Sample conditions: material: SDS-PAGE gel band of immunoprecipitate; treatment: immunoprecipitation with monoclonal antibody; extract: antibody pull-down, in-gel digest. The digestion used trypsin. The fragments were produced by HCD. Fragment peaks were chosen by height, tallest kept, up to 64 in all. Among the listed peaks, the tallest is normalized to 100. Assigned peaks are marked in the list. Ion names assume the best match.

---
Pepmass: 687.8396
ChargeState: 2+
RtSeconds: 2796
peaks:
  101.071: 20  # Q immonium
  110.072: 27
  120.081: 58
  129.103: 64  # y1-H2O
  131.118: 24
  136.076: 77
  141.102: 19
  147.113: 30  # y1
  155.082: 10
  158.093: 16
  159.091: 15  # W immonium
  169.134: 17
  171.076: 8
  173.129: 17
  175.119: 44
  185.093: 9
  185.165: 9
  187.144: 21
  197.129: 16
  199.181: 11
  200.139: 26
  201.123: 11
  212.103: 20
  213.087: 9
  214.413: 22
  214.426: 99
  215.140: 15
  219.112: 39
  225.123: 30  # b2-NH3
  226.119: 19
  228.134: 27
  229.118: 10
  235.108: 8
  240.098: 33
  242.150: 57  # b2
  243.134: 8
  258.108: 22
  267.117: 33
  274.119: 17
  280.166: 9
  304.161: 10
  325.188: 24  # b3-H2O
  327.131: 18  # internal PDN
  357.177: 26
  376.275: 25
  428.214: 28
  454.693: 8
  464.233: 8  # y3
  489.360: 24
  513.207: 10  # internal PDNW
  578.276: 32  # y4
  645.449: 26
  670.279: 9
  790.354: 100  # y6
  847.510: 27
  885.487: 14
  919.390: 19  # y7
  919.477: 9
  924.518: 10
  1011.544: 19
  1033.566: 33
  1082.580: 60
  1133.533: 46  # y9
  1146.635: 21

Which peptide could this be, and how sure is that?
IQTLEPDNWMK
Probability: 0.99

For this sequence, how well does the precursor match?
Theoretical m/z 687.8397; mass error -0.2 ppm.

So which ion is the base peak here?
The peak at m/z 790.354 is y6: the last 6 residues (PDNWMK), charge 1+.

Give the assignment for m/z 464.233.
m/z 464.233 corresponds to y3, i.e. the last 3 residues (WMK), charge 1+.